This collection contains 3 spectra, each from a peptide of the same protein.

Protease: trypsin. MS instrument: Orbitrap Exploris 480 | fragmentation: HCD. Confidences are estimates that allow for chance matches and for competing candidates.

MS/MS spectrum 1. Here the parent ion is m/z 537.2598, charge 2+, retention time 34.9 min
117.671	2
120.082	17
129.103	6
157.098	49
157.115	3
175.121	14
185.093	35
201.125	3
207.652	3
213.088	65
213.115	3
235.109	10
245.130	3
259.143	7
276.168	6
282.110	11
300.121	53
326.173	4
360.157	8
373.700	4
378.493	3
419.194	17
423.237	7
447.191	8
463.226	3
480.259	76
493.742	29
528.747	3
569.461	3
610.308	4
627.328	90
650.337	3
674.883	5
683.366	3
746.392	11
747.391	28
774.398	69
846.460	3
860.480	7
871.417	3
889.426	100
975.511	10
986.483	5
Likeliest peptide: SPDFFGFTR (prob. 0.99)
Annotation:
175.121: y1+
276.168: y2+
423.237: y3+
480.259: y4+
627.328: y5+
774.398: y6+
889.426: y7+
986.483: y8+
493.742: y8++
185.093: b2+
300.121: b3+
447.191: b4+
259.143: y2-NH3+
610.308: y5-NH3+
871.417: y7-H2O+
282.110: b3-H2O+
157.098: a2+
419.194: a4+
528.747: precursor-NH3++
213.088: internal PD
360.157: internal PDF
120.082: Imm-F

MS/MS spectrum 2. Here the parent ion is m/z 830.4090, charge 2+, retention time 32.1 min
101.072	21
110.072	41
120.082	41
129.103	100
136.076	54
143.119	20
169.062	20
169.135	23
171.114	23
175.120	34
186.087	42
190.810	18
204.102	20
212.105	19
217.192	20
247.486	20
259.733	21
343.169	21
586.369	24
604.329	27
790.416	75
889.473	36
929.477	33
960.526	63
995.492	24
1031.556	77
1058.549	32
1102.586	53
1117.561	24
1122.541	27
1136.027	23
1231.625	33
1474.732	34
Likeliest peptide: GQGDAEAAAVWAEAVSK (prob. 0.99)
Annotation:
604.329: y6+
790.416: y7+
889.473: y8+
960.526: y9+
1031.556: y10+
1102.586: y11+
1231.625: y12+
1474.732: y15+
186.087: b2+
129.103: y1-H2O+
169.062: b2-NH3+
143.119: internal AV-CO
171.114: internal AV
101.072: Imm-Q

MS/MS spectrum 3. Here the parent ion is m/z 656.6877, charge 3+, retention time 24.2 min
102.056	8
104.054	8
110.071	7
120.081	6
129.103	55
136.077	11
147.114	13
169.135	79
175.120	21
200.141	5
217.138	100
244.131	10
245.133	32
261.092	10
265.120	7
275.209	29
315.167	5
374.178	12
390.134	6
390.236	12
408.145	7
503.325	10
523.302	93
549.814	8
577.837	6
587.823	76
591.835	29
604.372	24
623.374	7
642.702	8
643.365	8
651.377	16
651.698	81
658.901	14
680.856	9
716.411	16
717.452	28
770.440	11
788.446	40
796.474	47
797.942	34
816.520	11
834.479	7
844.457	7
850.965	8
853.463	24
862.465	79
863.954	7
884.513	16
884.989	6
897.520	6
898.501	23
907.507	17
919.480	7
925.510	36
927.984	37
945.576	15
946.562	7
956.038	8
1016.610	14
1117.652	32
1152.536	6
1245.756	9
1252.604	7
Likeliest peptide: LMEYDAKTAEVLTLDKK (prob. 0.99)
Annotation:
147.114: y1+
275.209: y2+
390.236: y3+
503.325: y4+
604.372: y5+
717.452: y6+
816.520: y7+
945.576: y8+
1016.610: y9+
1117.652: y10+
1245.756: y11+
623.374: y11++
658.901: y12++
716.411: y13++
797.942: y14++
862.465: y15++
927.984: y16++
245.133: b2+
374.178: b3+
1152.536: b10+
129.103: y1-H2O+
853.463: y15-H2O++
919.480: y16-NH3++
217.138: a2+
200.141: internal AK
244.131: internal DK
261.092: internal ME
315.167: internal DAK
390.134: internal EYD-H2O
408.145: internal EYD
102.056: Imm-E
104.054: Imm-M
136.077: Imm-Y

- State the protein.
  Protein HflC (hflC, A0A4P6I2F2, Solidesulfovibrio carbinolicus).

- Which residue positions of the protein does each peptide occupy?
  LMEYDAKTAEVLTLDKK (66-82), GQGDAEAAAVWAEAVSK (229-245), SPDFFGFTR (246-254).

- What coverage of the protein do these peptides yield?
  15%, that is 43 of 282 residues.